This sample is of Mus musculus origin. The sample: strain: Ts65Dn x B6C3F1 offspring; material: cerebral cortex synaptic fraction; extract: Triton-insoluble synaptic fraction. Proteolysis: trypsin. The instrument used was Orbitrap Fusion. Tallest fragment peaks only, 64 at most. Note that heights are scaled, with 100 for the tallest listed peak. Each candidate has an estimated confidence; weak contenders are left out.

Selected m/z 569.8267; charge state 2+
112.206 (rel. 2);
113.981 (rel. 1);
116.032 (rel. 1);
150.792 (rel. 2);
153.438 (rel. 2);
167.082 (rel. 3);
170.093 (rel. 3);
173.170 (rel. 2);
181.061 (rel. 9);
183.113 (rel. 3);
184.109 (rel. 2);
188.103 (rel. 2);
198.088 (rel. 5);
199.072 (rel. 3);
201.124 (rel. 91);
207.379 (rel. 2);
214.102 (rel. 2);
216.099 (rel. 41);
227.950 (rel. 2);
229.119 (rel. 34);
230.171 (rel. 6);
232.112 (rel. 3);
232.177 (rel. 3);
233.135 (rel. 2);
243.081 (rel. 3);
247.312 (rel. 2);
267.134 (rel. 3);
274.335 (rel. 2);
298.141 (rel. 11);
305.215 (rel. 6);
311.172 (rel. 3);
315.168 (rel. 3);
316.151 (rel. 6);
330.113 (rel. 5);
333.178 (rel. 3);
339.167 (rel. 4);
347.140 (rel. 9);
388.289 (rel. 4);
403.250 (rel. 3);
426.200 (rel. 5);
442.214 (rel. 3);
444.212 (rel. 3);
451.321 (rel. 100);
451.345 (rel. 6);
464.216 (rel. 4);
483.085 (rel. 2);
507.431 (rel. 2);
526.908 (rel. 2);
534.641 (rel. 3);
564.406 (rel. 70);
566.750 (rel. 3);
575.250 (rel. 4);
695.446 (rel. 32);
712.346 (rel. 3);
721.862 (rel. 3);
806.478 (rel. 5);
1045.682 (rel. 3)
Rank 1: DLSQMLK(+304.21), 95%
Modified residues: a TMTpro tag on K7 | Error: +0.0 ppm | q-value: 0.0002
Fragment assignments: 451.321 -> y1 | 564.406 -> y2 | 695.446 -> y3 | 229.119 -> b2 | 316.151 -> b3 | 444.212 -> b4 | 575.250 -> b5 | 806.478 -> y4-NH3 | 298.141 -> b3-H2O | 426.200 -> b4-H2O | 201.124 -> a2 | 188.103 -> internal SQ-CO | 198.088 -> internal SQ-H2O | 216.099 -> internal SQ | 347.140 -> internal SQM | 305.215 -> tag ion